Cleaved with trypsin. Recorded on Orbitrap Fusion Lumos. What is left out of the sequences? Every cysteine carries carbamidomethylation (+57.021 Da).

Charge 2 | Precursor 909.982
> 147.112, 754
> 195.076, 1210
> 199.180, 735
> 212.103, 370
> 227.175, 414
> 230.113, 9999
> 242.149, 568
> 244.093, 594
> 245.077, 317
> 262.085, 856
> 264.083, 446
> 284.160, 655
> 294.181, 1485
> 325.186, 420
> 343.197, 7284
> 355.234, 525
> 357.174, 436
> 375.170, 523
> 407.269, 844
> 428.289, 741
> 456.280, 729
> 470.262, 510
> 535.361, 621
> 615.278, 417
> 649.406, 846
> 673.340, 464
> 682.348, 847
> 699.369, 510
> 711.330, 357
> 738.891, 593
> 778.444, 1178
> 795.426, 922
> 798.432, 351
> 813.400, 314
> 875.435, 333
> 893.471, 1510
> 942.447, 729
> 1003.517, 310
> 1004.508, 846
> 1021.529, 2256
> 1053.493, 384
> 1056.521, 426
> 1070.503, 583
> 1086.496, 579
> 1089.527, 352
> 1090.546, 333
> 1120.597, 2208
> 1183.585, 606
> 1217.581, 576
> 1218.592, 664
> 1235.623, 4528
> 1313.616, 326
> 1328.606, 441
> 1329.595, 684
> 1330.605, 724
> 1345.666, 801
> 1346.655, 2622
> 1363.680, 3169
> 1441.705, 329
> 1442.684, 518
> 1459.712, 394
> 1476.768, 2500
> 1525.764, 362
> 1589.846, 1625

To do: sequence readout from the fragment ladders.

The neutral mass calculated from the precursor m/z 909.982 and charge 2+ is 1817.949 Da.

Series: y; read from: C-terminus; start: water plus a proton (19.018):
y1 147.112: +128.094 = K
y2 294.181: +147.069 = F
y3 407.269: +113.088 = L/I
y4 535.361: +128.092 = K
y5 649.406: +114.045 = N
y6 778.444: +129.038 = E
y7 893.471: +115.027 = D
y8 1021.529: +128.058 = Q
y9 1120.597: +99.068 = V
y10 1235.623: +115.026 = D
y11 1363.680: +128.057 = Q
y12 1476.768: +113.088 = L/I
y13 1589.846: +113.078 = L/I
End of the y ladder to MH+: 229.11 = a gap that may be Q + T (this step gives no order)

b ladder as read from the N-terminus, with a proton (1.007) as the base:
b2 230.113: +229.106 = a gap that may be Q + T (this step gives no order)
b3 343.197: +113.084 = L/I
b4 456.280: +113.083 = L/I
b6 699.369: +243.089 = a gap that may be D + Q, or E + N, or G + W (this step gives no order)
b7 798.432: +99.063 = V
b ion 1525.764: +727.332 = residues left unassigned
Spacing between the final b ion and MH+ minus water: 275.18 = a gap that may be F + K (this step gives no order)

Reading, N- to C-terminus: [229.106 Da]LLQDVQDENKLFK (unresolved stretches are given as masses). Any L could be I.

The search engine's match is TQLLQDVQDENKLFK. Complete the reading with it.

TQ weighs 229.106, for the gap of 229.106.
The whole peptide comes to 1817.952 Da, against 1817.949 measured.

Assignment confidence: near certain, 99%
Fragment assignments: b2 = 230.113 | b3 = 343.197 | y10 = 1235.623 | y11 = 1363.680 | y11-NH3 = 1346.655 | y12 = 1476.768 | y8 = 1021.529 | y9 = 1120.597 | y13 = 1589.846 | y7 = 893.471 | y2 = 294.181 | y6 = 778.444 | y13++ = 795.426 | y11++ = 682.348 | y5 = 649.406 | y8-NH3 = 1004.508 | y3 = 407.269 | y11-H2O = 1345.666 | y1 = 147.112 | a4 = 428.289 | int(LL-CO) = 199.180 | b4 = 456.280 | y10-NH3 = 1218.592 | y4 = 535.361 | int(QD) = 244.093 | y12++ = 738.891 | int(QL) = 242.149 | int(QLL) = 355.234 | int(LLQD) = 470.262 | b6 = 699.369 | y11-H2O++ = 673.340 | int(LQD) = 357.174 | b3-H2O = 325.186 | int(LL) = 227.175 | b2-H2O = 212.103 | b13 = 1525.764 | b7 = 798.432 | int(DE) = 245.077 | y8-H2O = 1003.517